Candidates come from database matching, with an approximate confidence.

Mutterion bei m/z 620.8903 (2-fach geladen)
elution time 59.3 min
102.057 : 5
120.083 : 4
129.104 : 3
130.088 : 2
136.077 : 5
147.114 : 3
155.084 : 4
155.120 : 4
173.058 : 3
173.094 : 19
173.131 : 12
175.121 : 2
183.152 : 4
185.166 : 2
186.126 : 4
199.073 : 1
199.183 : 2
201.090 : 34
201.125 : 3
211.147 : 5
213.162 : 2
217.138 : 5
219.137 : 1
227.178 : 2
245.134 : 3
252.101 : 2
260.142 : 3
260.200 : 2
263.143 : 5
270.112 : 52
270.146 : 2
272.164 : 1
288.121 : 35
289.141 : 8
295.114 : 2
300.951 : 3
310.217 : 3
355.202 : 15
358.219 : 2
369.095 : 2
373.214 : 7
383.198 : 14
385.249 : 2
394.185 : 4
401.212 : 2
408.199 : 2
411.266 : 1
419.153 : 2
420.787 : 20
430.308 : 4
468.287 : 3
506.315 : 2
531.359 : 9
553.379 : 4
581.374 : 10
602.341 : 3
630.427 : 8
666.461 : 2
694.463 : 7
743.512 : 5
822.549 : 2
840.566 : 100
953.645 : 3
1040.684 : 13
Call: AESIPLVTGLLK
Assignment confidence: 0.99
Monoisotopic mass: 1239.7438 Da
Error: +17.9 ppm
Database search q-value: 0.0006
Protein match: MgtC/SapB family protein (RAK27_15490, A0AAW9JWP9)
Species: Carnobacterium maltaromaticum
Measured neutral mass: 1239.766 Da
Residues whose order the peaks leave open: A1-E2, G9-L10
Interpreted peaks: immonium E 102.057; y1-H2O 129.104; y1-NH3 130.088; y1 147.114; a2 173.094; internal-SI-CO 173.131; internal-IP-CO 183.152; internal-LV-CO 185.166; internal-LL-CO 199.183; b2 201.090; internal-SI 201.125; internal-IP 211.147; internal-LV 213.162; internal-LL 227.178; y2 260.200; b3-H2O 270.112; internal-TGL 272.164; b3 288.121; internal-PLV 310.217; a4 373.214; b4-H2O 383.198; internal-TGLL 385.249; b4 401.212; internal-SIPL 411.266; y8(2+) 420.787; y4 430.308; internal-PLVTG 468.287; y5 531.359; internal-PLVTGL 581.374; y6 630.427; y7 743.512; y8-H2O 822.549; y8 840.566; y9 953.645; y10 1040.684

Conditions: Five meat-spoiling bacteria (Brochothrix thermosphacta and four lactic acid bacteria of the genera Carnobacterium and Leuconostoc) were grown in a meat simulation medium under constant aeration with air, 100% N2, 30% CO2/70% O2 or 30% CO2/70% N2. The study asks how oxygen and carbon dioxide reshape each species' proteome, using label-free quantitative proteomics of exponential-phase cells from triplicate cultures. Recorded for this sample: material: bacterial cells; medium: meat simulation medium; time: exponential growth phase. Protein cleavage by trypsin. The fragmentation method was HCD, and the measurements were made on Q Exactive HF-X.